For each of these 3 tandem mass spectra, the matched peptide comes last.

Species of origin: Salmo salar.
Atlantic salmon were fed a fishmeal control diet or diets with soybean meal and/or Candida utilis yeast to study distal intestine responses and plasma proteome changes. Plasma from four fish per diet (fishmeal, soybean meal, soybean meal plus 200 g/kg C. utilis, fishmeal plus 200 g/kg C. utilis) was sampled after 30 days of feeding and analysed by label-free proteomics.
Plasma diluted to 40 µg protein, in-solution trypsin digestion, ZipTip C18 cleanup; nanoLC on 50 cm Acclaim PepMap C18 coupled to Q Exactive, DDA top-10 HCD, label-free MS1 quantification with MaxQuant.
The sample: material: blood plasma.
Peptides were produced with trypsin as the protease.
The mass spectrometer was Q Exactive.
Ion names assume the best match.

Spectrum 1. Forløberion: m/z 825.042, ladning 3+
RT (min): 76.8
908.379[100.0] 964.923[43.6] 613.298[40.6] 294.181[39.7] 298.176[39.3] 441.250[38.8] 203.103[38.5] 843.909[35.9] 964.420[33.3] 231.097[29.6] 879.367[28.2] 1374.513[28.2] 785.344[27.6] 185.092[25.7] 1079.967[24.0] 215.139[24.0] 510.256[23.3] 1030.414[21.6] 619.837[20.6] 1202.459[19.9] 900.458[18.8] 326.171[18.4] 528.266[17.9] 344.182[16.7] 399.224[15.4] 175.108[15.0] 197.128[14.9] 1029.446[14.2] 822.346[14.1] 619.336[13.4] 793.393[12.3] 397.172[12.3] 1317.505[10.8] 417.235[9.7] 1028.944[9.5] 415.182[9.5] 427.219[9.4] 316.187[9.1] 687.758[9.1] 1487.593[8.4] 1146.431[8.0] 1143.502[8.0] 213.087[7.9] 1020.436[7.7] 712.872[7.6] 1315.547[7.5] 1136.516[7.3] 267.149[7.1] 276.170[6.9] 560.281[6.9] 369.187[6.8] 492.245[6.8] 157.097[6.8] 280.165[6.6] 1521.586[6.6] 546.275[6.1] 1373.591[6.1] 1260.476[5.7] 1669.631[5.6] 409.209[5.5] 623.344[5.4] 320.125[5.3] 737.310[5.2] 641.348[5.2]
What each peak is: 175.108 = a2, 185.092 = b2-H2O, 203.103 = b2, 276.170 = y2-H2O, 294.181 = y2, 298.176 = b3-H2O, 316.187 = b3, 320.125 = int. GDF, 326.171 = int. ITE-H2O, 344.182 = int. ITE, 399.224 = b4-H2O, 417.235 = b4, 441.250 = y3, 528.266 = b5-H2O, 546.275 = b5, 613.298 = y5, 641.348 = b6-H2O, 785.344 = y7, 822.346 = y18²⁺, 879.367 = y20²⁺, 964.420 = y22²⁺, 964.923 = y22²⁺+i, 1020.436 = y23-NH3²⁺, 1028.944 = y23²⁺, 1029.446 = y23²⁺+i
Ranked matches:
  TTITELGGGGGGGGGGMRGDGDGDFFK, probability 90%
Molecular formula: C102H157N31O39S
Theoretical neutral mass: 2472.0976 Da
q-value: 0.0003
Protein match: Fibrinogen alpha chain (LOC106578169, A0A1S3N9Y0)
Species: Salmo salar
Observed mass: 2472.104 Da

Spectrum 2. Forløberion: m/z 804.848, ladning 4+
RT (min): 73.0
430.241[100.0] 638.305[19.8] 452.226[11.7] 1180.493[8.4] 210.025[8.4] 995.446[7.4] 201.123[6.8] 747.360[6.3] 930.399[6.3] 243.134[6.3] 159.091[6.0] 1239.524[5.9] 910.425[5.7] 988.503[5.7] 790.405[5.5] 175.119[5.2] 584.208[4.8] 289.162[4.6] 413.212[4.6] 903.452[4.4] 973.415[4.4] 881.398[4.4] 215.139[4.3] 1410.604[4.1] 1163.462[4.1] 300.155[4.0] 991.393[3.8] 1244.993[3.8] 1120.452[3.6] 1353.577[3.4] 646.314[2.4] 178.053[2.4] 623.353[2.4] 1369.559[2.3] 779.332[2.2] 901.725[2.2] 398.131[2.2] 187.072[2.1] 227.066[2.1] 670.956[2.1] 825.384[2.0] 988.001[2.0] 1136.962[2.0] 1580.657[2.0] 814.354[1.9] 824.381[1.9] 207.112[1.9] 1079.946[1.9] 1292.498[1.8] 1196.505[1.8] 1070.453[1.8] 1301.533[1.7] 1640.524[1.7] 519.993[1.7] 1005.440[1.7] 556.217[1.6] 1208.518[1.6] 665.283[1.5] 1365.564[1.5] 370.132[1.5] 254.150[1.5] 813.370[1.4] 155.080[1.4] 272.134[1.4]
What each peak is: 155.080 = int. GP, 159.091 = imm. W, 175.119 = y1, 187.072 = b2, 207.112 = y4-NH3²⁺, 215.139 = int. LE-CO, 243.134 = int. LE, 300.155 = b3, 413.212 = y4-NH3, 430.241 = y4, 646.314 = y6, 747.360 = y7, 813.370 = y14²⁺, 910.425 = y8, 1005.440 = y18²⁺, 1070.453 = y9, 1353.577 = y11, 1410.604 = y12
Ranked matches:
  ADLESNFC[Carbamidomethyl]RNPDGDSKGPWC[Carbamidomethyl]YTTDPGTR, probability 90%
Molecular formula: C134H198N40O49S2
Theoretical neutral mass: 3215.3673 Da
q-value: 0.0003
Protein match: Plasminogen (LOC106571394, A0A1S3MAB2)
Species: Salmo salar
Observed mass: 3215.363 Da

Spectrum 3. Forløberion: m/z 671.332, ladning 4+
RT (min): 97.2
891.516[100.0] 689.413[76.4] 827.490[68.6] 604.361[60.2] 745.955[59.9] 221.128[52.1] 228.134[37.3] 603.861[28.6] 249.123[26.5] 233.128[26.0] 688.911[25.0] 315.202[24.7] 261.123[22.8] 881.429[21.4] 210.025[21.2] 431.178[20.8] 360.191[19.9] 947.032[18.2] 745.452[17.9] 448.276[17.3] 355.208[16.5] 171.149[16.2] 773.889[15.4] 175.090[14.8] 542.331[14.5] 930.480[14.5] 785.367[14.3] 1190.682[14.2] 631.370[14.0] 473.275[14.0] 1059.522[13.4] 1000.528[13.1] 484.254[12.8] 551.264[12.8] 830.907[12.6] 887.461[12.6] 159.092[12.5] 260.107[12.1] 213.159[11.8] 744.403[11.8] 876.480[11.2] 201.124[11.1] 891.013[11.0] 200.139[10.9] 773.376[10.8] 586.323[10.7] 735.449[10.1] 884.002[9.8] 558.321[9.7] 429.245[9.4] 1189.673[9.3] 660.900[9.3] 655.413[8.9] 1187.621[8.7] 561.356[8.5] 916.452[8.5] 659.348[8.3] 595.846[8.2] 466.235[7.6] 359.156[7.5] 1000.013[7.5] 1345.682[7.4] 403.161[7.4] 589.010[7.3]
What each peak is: 159.092 = imm. W, 200.139 = y2-H2O, 201.124 = y2-NH3, 221.128 = a2, 249.123 = b2, 355.208 = y3, 466.235 = y4-H2O, 484.254 = y4, 744.403 = y6, 930.480 = y7, 1059.522 = y8, 1187.621 = y9, 1345.682 = y11
Ranked matches:
  TFTTQETITNAESAKEWFIEHAK, probability 90%
Molecular formula: C120H180N30O40
Theoretical neutral mass: 2681.2973 Da
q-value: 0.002
Protein match: Glucose-6-phosphate isomerase (LOC106587569, A0A1S3PV75)
Species: Salmo salar
Observed mass: 2681.299 Da